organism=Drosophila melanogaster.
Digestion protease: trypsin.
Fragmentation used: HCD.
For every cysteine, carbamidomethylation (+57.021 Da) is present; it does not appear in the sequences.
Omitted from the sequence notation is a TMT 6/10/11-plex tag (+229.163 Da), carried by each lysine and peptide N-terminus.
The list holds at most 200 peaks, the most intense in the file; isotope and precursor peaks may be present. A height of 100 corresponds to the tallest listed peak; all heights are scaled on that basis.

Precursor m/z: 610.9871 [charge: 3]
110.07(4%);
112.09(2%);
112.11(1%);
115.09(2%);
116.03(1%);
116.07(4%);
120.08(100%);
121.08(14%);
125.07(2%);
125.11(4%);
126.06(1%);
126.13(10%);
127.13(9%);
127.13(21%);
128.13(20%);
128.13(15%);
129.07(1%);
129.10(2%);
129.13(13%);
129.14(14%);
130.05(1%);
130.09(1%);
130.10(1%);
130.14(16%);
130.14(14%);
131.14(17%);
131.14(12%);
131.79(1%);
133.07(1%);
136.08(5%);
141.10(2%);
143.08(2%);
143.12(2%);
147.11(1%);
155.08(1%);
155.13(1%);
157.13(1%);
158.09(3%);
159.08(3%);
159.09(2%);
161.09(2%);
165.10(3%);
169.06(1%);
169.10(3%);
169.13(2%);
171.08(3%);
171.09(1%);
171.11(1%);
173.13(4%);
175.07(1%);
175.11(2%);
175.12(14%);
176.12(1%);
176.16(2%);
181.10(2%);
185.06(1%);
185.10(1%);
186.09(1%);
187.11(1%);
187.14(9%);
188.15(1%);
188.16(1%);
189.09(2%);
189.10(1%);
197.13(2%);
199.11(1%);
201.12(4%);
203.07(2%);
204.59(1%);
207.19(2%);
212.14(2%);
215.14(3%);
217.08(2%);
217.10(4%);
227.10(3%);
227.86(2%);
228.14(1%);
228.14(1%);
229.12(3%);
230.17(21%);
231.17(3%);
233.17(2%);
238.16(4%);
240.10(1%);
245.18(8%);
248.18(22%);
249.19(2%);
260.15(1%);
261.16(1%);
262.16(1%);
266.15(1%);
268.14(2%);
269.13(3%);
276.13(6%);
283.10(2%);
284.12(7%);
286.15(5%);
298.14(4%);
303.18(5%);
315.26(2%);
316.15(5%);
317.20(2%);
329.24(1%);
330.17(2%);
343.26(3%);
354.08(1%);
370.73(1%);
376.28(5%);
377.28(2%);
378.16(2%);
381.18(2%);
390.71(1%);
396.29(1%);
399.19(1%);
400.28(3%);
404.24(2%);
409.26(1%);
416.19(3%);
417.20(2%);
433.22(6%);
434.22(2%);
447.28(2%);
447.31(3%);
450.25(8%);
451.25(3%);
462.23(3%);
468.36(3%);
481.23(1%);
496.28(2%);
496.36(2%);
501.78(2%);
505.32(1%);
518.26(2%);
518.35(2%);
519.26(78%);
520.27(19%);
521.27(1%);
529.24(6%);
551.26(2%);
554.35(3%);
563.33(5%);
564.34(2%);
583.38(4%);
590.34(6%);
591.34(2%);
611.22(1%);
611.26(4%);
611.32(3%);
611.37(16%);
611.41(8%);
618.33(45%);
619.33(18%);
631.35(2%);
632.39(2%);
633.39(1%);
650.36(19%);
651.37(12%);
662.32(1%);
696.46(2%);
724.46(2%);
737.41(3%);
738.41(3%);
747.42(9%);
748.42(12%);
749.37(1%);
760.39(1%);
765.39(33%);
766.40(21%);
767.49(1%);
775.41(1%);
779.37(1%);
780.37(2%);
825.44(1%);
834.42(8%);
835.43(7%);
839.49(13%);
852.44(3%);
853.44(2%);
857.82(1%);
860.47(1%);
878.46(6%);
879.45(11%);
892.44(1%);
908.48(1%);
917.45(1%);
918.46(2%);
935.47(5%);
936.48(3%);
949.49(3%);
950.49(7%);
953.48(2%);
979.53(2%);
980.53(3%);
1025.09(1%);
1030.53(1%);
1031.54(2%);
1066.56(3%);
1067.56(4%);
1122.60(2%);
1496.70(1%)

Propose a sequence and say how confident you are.
1) SSDVFSTIDSIFQR [very strong]

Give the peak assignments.
120.08 is imm F; 519.26 is b3; 618.33 is b4; 765.39 is b5; 766.40 is b5 M+1; 127.13 is tag reporter; 230.17 is intact tag; 128.13 is tag reporter; 650.36 is y5; 520.27 is b3 M+1; 619.33 is b4 M+1; 131.14 is tag reporter; 130.14 is tag reporter; 128.13 is tag reporter; 175.12 is y1; 129.14 is tag reporter; 121.08 is imm F M+1; 130.14 is tag reporter; 129.13 is tag reporter; 131.14 is tag reporter; 651.37 is y5 M+1; 126.13 is tag reporter; 127.13 is tag reporter; 187.14 is int TI-CO; 834.42 is b6-H2O; 450.25 is y3; 835.43 is b6-H2O M+1; 590.34 is a4; 433.22 is y3-NH3; 276.13 is int FQ; 563.33 is y4; 935.47 is b7-H2O; 286.15 is y2-NH3; 316.15 is int IDS; 303.18 is y2; 298.14 is int IDS-H2O; 173.13 is int SI-CO; 201.12 is int SI; 737.41 is a5; 852.44 is b6; 158.09 is y1-NH3; 229.12 is int ID; 936.48 is b7-H2O M+1; 1066.56 is b8; 215.14 is int TI; 451.25 is y3 M+1; 231.17 is intact tag M+1; 980.53 is y8 M+1; 171.08 is int ST-H2O; 738.41 is a5 M+1; 317.20 is b1; 979.53 is y8; 853.44 is b6 M+1; 203.07 is int SD; 233.17 is int IF-CO; 417.20 is int STID; 112.09 is imm R-NH3; 591.34 is a4 M+1; 161.09 is int ST-CO; 404.24 is b2; 564.34 is y4 M+1; 197.13 is int TI-H2O; 434.22 is y3-NH3 M+1; 189.09 is int ST; 953.48 is b7; 330.17 is int TID; 749.37 is y13-NH3++; 176.12 is y1 M+1; 521.27 is b3 M+2; 860.47 is y7-H2O; 175.07 is int SD-CO; 185.06 is int SD-H2O; 261.16 is int IF; 188.15 is int TI-CO M+1